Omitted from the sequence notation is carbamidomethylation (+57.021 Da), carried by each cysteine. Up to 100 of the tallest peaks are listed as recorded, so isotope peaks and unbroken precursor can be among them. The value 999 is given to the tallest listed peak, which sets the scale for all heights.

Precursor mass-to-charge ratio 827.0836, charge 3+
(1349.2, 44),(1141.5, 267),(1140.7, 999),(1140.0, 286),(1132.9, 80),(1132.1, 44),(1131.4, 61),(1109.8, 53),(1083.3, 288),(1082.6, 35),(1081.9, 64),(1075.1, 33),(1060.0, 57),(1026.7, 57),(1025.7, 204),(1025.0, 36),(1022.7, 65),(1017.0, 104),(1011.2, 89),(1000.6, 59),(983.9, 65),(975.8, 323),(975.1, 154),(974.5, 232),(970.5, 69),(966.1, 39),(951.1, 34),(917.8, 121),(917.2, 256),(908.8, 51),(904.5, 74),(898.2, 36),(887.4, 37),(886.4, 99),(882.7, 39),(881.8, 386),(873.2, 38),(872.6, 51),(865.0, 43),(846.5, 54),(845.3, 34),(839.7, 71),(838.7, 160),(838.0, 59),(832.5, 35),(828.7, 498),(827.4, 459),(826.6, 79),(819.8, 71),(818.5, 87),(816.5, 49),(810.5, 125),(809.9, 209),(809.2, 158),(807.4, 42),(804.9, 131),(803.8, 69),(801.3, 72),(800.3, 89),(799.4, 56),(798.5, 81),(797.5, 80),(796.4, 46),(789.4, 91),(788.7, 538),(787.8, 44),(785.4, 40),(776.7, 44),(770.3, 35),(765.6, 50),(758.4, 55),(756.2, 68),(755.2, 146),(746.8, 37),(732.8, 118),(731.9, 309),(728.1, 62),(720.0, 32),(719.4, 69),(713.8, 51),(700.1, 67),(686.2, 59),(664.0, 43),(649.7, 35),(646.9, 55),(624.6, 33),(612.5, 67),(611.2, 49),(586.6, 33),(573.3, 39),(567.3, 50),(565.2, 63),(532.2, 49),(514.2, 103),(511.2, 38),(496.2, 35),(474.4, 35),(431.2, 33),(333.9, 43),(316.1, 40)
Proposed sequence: SLDDTDASVINTNYATAAGLNPKK (confidence 99%)
Elemental formula: C105H171N29O40
Theoretical neutral mass: 2478.2238 Da
Precursor mass error: +2.1 ppm
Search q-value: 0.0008
Observed mass: 2478.229 Da
Order not fixed by the main ion series: S1-L2, T12-Y14, A15-T16, A17-K24
Annotated peaks: 798.5 [y8], 970.5 [y10], 731.9 [y14 2+], 788.7 [y15 2+], 838.0 [y16 2+], 881.8 [y17 2+], 917.2 [y18 2+], 974.5 [y19 2+], 1082.6 [y21 2+], 1140.0 [y22 2+], 316.1 [b3], 431.2 [b4], 532.2 [b5], 1131.4 [b11], 755.2 [b14 2+], 514.2 [b5-H2O], 886.4 [b9-H2O], 887.4 [b9-H2O 13C]

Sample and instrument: Protease used: trypsin. Instrument used: LTQ Orbitrap Elite. Fragment masses are of low resolution, good to about 0.5 m/z.